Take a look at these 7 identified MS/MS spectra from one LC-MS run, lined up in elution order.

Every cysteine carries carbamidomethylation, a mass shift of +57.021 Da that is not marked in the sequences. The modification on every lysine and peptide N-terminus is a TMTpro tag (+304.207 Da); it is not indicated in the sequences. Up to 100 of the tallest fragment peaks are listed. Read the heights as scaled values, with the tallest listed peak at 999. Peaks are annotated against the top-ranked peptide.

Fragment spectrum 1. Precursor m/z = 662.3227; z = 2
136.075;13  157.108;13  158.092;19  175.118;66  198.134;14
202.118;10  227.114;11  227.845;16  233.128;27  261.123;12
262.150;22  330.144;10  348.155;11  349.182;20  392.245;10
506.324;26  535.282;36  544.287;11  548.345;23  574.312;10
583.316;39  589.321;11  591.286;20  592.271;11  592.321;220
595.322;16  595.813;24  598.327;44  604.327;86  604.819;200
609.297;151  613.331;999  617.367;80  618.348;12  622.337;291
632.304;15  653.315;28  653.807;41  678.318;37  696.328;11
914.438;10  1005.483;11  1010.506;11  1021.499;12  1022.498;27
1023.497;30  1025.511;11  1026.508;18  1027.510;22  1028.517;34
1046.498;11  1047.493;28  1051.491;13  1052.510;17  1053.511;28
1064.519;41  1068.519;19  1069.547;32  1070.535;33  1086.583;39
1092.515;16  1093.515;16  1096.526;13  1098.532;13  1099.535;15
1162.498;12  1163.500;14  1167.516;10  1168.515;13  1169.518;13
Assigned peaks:
ion	m/z
y1+ +R	175.118
y2+ +S	262.150
y3+ +S	349.182
y5+ +PY	609.297
b1+ +S	392.245
b2+ +R	548.345
y1-H2O+	157.108
y1-NH3+	158.092
y5-H2O+	591.286
y5-NH3+	592.271
y6-H3PO4+	678.318
b3-H3PO4+	617.367
precursor-H3PO4++	613.331
precursor-H2O++	653.315
precursor-NH3++	653.807
PY-CO internal	233.128
PY internal	261.123
PYS-H2O internal	330.144
PYS internal	348.155
imm(Y)	136.075
Best match: SRS(+79.97)PYSSR
Confidence: 99%

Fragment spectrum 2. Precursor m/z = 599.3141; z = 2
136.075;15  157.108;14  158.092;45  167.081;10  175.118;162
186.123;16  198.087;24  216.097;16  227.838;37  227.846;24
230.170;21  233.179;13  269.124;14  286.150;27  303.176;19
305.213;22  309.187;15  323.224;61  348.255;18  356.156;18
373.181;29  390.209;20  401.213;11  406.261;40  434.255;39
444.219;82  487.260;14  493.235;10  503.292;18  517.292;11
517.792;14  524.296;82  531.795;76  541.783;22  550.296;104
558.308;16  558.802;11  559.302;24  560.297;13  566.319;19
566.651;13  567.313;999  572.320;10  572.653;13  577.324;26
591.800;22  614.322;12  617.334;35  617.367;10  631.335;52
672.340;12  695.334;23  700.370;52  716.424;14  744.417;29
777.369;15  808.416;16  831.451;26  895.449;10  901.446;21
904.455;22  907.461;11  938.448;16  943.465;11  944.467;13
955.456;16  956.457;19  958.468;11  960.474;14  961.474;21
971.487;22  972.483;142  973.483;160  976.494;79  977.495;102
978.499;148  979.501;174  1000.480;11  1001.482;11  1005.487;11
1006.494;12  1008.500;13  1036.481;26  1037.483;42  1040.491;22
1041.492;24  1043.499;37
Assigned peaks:
ion	m/z
y1+ +R	175.118
y2+ +Q	303.176
y3+ +S	390.209
y4+ +L	503.292
y5+ +N	617.334
b1+ +E	434.255
b3+ +M(+15.99)N	695.334
b4+ +L	808.416
b5+ +S	895.449
y1-H2O+	157.108
y1-NH3+	158.092
y2-NH3+	286.150
y3-NH3+	373.181
y6-CH4SO+	700.370
b2-CH4SO+	517.292
b3-CH4SO+	631.335
b4-CH4SO+	744.417
b5-CH4SO+	831.451
b6-H2O+	1005.487
a1+	406.261
precursor-CH4SO++	567.313
cleaved tag	305.213
b6-H2O+ isotope	1006.494
Best match: EM(+15.99)NLSQR
Confidence: 90%

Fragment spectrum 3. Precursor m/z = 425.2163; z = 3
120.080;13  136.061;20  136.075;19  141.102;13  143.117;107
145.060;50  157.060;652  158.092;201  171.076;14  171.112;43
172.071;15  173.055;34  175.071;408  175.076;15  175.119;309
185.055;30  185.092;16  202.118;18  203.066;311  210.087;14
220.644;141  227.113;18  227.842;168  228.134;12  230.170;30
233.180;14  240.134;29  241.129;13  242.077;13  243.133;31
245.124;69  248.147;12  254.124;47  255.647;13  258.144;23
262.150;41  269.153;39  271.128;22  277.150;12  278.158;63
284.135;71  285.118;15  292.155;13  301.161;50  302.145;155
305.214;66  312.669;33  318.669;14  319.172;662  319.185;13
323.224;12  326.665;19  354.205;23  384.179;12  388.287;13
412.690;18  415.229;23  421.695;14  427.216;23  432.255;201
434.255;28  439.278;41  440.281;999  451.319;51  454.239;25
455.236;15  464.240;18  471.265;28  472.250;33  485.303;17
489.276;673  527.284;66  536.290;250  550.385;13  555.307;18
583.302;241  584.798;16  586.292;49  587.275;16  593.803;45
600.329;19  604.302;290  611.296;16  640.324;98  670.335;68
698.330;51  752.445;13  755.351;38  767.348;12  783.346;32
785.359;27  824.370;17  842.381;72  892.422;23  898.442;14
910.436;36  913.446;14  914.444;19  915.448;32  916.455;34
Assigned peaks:
ion	m/z
y1+ +R	175.119
y2+ +S	262.150
y3+ +G	319.172
y4+ +I	432.255
y5+ +G	489.276
y6+ +D	604.302
b3+ +SDY	670.335
b4+ +D	785.359
b5+ +G	842.381
y1-NH3+	158.092
y2-NH3+	245.124
y3-H2O+	301.161
y3-NH3+	302.145
y4-NH3+	415.229
y5-H2O+	471.265
y5-NH3+	472.250
y6-H2O+	586.292
y6-NH3+	587.275
b4-H2O+	767.348
b5-H2O+	824.370
GIG internal	228.134
IGS-H2O internal	240.134
IGS internal	258.144
imm(Y)	136.075
cleaved tag	305.214
Best match: SDYDGIGSR
Confidence: 98%

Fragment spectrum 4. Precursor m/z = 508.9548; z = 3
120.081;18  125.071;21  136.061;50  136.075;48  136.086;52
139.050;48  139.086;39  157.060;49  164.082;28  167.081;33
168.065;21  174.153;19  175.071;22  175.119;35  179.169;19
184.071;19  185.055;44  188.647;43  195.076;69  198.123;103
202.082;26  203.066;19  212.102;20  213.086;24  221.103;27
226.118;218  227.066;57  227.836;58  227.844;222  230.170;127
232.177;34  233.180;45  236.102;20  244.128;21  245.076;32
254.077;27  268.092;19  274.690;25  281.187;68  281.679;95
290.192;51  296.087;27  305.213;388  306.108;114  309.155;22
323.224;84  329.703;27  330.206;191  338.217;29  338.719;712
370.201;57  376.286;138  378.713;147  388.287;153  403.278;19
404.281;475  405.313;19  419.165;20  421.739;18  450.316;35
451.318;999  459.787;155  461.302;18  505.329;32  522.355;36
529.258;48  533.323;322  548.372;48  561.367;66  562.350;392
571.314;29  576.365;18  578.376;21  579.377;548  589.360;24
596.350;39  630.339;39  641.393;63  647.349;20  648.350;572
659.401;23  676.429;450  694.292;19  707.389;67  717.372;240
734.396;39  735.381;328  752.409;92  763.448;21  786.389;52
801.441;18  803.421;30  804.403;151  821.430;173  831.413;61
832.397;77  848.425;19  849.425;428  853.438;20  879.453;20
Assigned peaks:
ion	m/z
y1+ +K	451.318
y2+ +Q	579.377
y2++	290.192
y3+ +P	676.429
y3++	338.719
b1+ +V	404.281
b2+ +E	533.323
b3+ +D	648.350
b4+ +S	735.381
b5+ +N	849.425
y2-H2O+	561.367
y2-NH3+	562.350
y2-NH3++	281.679
y3-NH3+	659.401
y3-NH3++	330.206
b3-H2O+	630.339
b4-H2O+	717.372
b5-H2O+	831.413
b5-NH3+	832.397
a1+	376.286
a2+	505.329
a4+	707.389
a5+	821.430
DS-CO internal	175.071
SN-H2O internal	184.071
DS-H2O internal	185.055
PQ-CO internal	198.123
SN internal	202.082
DS internal	203.066
NP internal	212.102
PQ internal	226.118
ED-H2O internal	227.066
ED internal	245.076
cleaved tag	305.213
Best match: VEDSNPQK
Confidence: 99%

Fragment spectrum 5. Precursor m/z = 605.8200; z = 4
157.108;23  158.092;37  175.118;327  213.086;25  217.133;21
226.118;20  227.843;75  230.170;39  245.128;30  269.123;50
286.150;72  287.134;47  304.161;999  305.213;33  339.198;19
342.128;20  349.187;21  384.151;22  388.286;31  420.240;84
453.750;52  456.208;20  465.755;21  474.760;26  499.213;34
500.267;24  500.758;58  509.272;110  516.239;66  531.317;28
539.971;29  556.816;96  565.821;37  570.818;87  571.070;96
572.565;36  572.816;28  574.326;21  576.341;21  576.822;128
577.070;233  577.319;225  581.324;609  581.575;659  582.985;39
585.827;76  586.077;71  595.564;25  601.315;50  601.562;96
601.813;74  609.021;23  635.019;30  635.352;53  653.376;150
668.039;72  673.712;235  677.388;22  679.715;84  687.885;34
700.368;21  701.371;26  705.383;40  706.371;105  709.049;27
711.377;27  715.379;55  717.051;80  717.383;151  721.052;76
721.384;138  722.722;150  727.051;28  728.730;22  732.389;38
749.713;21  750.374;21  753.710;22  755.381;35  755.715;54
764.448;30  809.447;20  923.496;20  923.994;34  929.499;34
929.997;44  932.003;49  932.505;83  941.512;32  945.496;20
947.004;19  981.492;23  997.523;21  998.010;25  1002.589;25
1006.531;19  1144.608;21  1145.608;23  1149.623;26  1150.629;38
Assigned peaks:
ion	m/z
y1+ +R	175.118
y2+ +E	304.161
y4+ +PD	516.239
y6++ +LK	531.317
y8++ +PF	653.376
b1+ +D	420.240
b2+ +R	576.341
b3+ +E	705.383
b5++ +SR	474.760
b12+++	706.371
y1-H2O+	157.108
y1-NH3+	158.092
y2-H2O+	286.150
y2-NH3+	287.134
y4-NH3+	499.213
y11-H3PO4++	809.447
b5-H2O++	465.755
b6-H3PO4++	509.272
a3+	677.388
precursor-H3PO4++++	581.324
precursor-H2O++++	601.315
precursor-NH3++++	601.562
PD internal	213.086
PF-CO internal	217.133
PF internal	245.128
PDE internal	342.128
PFLKPD internal	1002.589
cleaved tag	305.213
precursor-H3PO4++++ isotope	581.575
precursor-NH3++++ isotope	601.813
Best match: DRESRS(+79.97)PFLKPDER
Confidence: 95%

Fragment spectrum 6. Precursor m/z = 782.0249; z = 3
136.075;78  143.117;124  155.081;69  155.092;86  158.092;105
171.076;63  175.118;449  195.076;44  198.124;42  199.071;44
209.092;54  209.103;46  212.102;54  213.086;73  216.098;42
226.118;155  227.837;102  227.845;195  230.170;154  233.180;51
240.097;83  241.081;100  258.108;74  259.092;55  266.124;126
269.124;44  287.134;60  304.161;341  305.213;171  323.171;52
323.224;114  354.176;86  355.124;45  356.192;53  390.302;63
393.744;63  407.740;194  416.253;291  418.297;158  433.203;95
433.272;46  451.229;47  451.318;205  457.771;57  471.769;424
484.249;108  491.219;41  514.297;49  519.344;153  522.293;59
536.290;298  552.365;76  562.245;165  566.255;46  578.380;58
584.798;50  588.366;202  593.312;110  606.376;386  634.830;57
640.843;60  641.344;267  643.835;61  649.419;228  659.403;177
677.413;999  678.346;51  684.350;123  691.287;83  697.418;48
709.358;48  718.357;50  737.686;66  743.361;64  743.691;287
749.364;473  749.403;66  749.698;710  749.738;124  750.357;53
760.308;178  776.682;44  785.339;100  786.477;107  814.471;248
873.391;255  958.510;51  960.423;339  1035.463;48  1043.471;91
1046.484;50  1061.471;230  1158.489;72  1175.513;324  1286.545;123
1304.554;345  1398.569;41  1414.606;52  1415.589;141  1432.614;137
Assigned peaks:
ion	m/z
y1+ +R	175.118
y2+ +E	304.161
y3+ +E	433.203
y4+ +E	562.245
y5+ +E	691.287
b1+ +L	418.297
b2+ +T	519.344
b3+ +S	606.376
b4+ +A	677.413
b5+ +H	814.471
b5++	407.740
b6++ +Q	471.769
b7++ +E	536.290
b8++ +N	593.312
b9++ +T	643.835
y1-NH3+	158.092
y2-NH3+	287.134
y6-H3PO4+	760.308
y7-H3PO4+	873.391
y8-H3PO4+	960.423
y9-H3PO4+	1061.471
y10-H3PO4+	1175.513
y11-H3PO4+	1304.554
y12-H3PO4+	1432.614
y13-H3PO4++	785.339
b3-H2O+	588.366
b4-H2O+	659.403
b8-NH3++	584.798
b9-H2O++	634.830
b10-H2O++	678.346
a1+	390.302
a3+	578.380
a4+	649.419
a5+	786.477
precursor-H3PO4+++	749.364
AH internal	209.103
NT internal	216.098
QE-H2O internal	240.097
EE-H2O internal	241.081
QE internal	258.108
EE internal	259.092
HQ internal	266.124
cleaved tag	305.213
precursor-H3PO4+++ isotope	749.698
Best match: LTSAHQENTSLS(+79.97)EEEER
Confidence: 95%
Runners-up: LTSAHQENTS(+79.97)LSEEEER - 5%
Same sequence; the site is what is uncertain.

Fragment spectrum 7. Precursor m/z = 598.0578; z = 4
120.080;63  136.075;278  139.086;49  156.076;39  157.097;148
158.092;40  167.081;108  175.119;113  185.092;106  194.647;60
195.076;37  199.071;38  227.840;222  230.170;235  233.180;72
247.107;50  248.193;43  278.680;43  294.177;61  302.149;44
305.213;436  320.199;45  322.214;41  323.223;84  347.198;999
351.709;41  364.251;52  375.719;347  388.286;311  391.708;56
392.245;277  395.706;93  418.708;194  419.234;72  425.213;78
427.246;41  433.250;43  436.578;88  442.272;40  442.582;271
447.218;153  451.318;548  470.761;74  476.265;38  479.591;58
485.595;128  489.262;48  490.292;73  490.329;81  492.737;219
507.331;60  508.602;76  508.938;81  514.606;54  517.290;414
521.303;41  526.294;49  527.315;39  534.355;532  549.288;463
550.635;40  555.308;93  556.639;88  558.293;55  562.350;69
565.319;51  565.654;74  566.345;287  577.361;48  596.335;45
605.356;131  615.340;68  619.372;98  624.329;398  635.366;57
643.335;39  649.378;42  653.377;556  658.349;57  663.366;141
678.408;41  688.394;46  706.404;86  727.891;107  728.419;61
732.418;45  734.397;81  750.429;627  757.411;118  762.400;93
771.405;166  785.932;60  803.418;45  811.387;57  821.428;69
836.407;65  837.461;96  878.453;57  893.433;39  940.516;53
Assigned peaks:
ion	m/z
y1+ +K	451.318
y2+ +D	566.345
y3+ +S	653.377
y4+ +P	750.429
y4++	375.719
y5+ +S	837.461
y5++	419.234
y8++ +GKE	728.419
y9++ +D	785.932
y10+++ +P	556.639
b1+ +S	392.245
b2+ +Y	555.308
y3-H2O+	635.366
y4-H2O+	732.418
b3-H3PO4+	624.329
b5-H3PO4+	836.407
b6-H3PO4+	893.433
b7-H3PO4++	663.366
b8-H3PO4++	727.891
b9-H3PO4++	771.405
b9-H2O++	811.387
a1+	364.251
a2+	527.315
DGK internal	605.356
GKE internal	619.372
KES internal	649.378
GKES internal	706.404
DGKE internal	734.397
imm(Y)	136.075
cleaved tag	305.213
Best match: SYS(+79.97)PDGKESPSDK
Confidence: 99%

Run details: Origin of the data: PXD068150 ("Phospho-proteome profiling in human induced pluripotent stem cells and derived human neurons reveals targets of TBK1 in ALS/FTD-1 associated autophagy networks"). Organism(s): Homo sapiens. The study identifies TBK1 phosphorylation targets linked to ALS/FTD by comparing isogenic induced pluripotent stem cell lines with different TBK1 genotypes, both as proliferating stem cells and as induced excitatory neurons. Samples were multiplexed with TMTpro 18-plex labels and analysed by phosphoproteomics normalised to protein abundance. Sample conditions: method: TMTpro 18-plex, Orbitrap HCD MS2. Digestion of the proteins employed trypsin. Fragmentation: HCD.